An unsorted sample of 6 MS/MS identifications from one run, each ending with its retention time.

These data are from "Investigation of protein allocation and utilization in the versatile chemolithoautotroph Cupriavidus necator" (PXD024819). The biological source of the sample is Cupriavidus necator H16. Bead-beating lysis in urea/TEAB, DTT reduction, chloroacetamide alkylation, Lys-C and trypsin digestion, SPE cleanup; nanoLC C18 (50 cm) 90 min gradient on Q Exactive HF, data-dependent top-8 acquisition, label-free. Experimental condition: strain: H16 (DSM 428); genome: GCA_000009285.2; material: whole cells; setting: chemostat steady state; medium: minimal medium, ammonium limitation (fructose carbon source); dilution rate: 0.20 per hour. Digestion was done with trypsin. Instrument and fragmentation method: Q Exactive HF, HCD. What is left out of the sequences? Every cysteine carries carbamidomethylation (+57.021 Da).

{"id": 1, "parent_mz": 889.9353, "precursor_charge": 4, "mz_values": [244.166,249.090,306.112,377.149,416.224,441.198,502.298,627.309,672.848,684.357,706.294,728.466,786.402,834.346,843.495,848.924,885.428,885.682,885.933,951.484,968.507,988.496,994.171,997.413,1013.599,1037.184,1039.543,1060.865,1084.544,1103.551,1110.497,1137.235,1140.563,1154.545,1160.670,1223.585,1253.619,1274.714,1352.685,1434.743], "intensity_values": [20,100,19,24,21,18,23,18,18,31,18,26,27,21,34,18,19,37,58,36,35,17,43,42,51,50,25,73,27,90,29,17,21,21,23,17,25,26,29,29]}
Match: M[Oxidation]TGAAEQYQYILRDESLHCNFGIDLINQIK
Confidence: 99%
Not ruled out: none in contention
Labelled peaks: 249.09 = b2; 306.11 = b3; 377.15 = b4; 502.30 = y4; 728.47 = y6; 786.40 = y13^2; 843.50 = y7; 885.43 = precursor-H2O^4; 885.68 = precursor-NH3^4; 885.93 = precursor-NH3^4 M+1; 951.48 = y23^3; 994.17 = y24^3; 1013.60 = y9; 1037.18 = y25^3; 1060.87 = y26^3; 1084.54 = y27^3; 1103.55 = y28^3; 1137.24 = y29^3; 1160.67 = y10; 1274.71 = y11; 1434.74 = y12
Elution time: 55.6 minutes

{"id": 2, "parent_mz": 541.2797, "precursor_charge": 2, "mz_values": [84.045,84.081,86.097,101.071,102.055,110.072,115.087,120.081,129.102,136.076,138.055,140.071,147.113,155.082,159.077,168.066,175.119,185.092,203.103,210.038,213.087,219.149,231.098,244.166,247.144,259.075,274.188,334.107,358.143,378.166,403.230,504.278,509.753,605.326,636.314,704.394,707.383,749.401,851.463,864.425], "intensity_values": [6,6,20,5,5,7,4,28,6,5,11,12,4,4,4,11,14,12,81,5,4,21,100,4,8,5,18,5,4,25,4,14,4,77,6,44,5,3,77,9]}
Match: TEFVTTEVR
Confidence: 99%
Not ruled out: none in contention
Labelled peaks: 84.05 = imm. E-H2O; 102.06 = imm. E; 120.08 = imm. F; 175.12 = y1; 203.10 = a2; 213.09 = b2-H2O; 219.15 = internal-FV-CO; 231.10 = b2; 247.14 = internal-FV; 274.19 = y2; 378.17 = b3; 403.23 = y3; 504.28 = y4; 605.33 = y5; 704.39 = y6; 851.46 = y7
Elution time: 30.3 minutes

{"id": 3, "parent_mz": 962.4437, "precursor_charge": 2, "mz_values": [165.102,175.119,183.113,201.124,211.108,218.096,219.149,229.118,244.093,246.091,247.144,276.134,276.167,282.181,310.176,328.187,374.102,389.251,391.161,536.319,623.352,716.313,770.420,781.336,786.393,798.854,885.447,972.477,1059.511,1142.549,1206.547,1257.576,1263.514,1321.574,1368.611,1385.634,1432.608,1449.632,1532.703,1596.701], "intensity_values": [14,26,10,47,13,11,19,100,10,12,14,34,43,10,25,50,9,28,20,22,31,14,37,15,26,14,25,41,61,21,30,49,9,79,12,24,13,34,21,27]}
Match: EVVFQDM[Oxidation]SSDFSFITR
Confidence: 99%
Not ruled out: none in contention
Labelled peaks: 175.12 = y1; 201.12 = a2; 211.11 = b2-H2O; 219.15 = internal-VF-CO; 229.12 = b2; 244.09 = internal-QD; 247.14 = internal-VF; 276.13 = internal-FQ; 276.17 = y2; 310.18 = b3-H2O; 328.19 = b3; 389.25 = y3; 391.16 = internal-FQD; 536.32 = y4; 623.35 = y5; 716.31 = y12-H2O^2; 770.42 = y6; 798.85 = y13^2; 885.45 = y7; 972.48 = y8; 1059.51 = y9; 1142.55 = y10-CH4SO; 1206.55 = y10; 1257.58 = y11-CH4SO; 1321.57 = y11; 1385.63 = y12-CH4SO; 1432.61 = y12-NH3; 1449.63 = y12; 1532.70 = y13-CH4SO; 1596.70 = y13
Elution time: 54.8 minutes

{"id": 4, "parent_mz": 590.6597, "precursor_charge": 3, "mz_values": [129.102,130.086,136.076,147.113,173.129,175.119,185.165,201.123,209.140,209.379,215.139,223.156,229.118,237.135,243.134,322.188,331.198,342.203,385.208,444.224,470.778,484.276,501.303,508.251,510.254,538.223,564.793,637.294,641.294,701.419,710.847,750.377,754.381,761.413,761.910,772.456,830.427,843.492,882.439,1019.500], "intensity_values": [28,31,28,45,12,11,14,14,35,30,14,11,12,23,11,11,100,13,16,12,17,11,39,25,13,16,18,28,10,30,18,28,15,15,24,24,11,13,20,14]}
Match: VGIDVSTTGPAASIGIPSK
Confidence: 99%
Not ruled out: none in contention
Labelled peaks: 129.10 = a2; 130.09 = y1-NH3; 147.11 = y1; 173.13 = internal-SI-CO; 201.12 = internal-SI; 229.12 = internal-ID; 331.20 = y3; 385.21 = b4; 470.78 = y10^2; 484.28 = b5; 501.30 = y5; 701.42 = y7; 772.46 = y8; 830.43 = b9; 843.49 = y9
Likely interfering peptide: HVDDAVLHQIYEAMK, charge 3, m/z 590.29; its peaks: 237.14 = b2; 538.22 = b5; 637.29 = b6; 641.29 = y5; 750.38 = b7; 754.38 = y6; 882.44 = y7; 1019.50 = y8
Elution time: 46.6 minutes

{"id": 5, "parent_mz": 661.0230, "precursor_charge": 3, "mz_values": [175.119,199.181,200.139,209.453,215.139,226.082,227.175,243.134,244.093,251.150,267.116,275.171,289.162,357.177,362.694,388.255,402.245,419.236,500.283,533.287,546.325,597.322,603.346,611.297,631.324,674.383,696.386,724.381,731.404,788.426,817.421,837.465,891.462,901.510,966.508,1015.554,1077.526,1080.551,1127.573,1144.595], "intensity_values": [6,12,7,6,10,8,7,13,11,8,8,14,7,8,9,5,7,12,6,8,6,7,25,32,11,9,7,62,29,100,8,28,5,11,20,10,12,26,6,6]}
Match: HLGATMIIENLGGAGGTIGAK
Confidence: 99%
Not ruled out: none in contention
Labelled peaks: 199.18 = internal-II-CO; 200.14 = y2-H2O; 215.14 = internal-TI; 226.08 = internal-EN-H2O; 227.18 = internal-II; 243.13 = internal-IE; 244.09 = internal-EN; 251.15 = b2; 275.17 = y3; 357.18 = internal-IEN; 362.69 = b7^2; 388.26 = y4; 419.24 = b8^2; 546.33 = y6; 597.32 = b11^2; 603.35 = y7; 611.30 = b6; 674.38 = y8; 696.39 = a7; 724.38 = b7; 731.40 = y9; 788.43 = y10; 837.47 = b8; 901.51 = y11; 966.51 = b9; 1015.55 = y12; 1080.55 = b10; 1127.57 = y13-NH3; 1144.60 = y13
Elution time: 46.5 minutes

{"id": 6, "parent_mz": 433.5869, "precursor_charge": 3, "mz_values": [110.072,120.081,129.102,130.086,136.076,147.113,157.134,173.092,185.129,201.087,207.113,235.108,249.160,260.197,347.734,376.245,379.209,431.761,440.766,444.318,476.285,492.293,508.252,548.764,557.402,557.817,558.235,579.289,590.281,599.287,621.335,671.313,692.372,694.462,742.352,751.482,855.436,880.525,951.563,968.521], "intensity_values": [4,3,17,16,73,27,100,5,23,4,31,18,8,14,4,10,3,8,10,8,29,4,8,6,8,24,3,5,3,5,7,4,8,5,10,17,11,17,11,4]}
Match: ALYAEGHLAILK
Confidence: 99%
Not ruled out: none in contention
Labelled peaks: 110.07 = imm. H; 129.10 = y1-H2O; 130.09 = y1-NH3; 136.08 = imm. Y; 147.11 = y1; 157.13 = a2; 173.09 = internal-AE-CO; 185.13 = b2; 201.09 = internal-AE; 207.11 = internal-YA-CO; 235.11 = internal-YA; 260.20 = y2; 347.73 = y6^2; 376.25 = y7^2; 379.21 = internal-GHLA; 431.76 = y8-H2O^2; 440.77 = y8^2; 444.32 = y4; 476.29 = y9^2; 557.40 = y5; 557.82 = y10^2; 694.46 = y6; 742.35 = b7; 751.48 = y7; 855.44 = b8; 880.53 = y8; 951.56 = y9
Elution time: 37.9 minutes